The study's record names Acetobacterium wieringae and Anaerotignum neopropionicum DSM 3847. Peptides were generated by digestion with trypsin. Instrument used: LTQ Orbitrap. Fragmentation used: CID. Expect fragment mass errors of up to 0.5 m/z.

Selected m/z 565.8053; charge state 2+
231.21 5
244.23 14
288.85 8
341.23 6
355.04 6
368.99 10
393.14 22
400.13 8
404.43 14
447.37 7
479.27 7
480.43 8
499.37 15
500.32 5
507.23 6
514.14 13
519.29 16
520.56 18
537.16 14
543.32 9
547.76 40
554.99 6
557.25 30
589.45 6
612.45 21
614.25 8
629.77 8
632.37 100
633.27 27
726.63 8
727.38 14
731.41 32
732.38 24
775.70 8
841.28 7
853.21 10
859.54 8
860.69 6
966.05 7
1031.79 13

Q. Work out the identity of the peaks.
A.
- y4, 404.43
- y5, 519.29
- y6, 632.37
- y7, 731.41
- y8, 859.54
- y10, 1031.79
- b4, 400.13
- b5, 499.37
- b6, 612.45
- b7, 727.38
- a3, 244.23
- b5 13C, 500.32
- y6 13C, 633.27
- y8 13C, 860.69

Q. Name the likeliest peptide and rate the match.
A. VGDQVIDGSIK
Estimated confidence: very high
Runners-up: n/a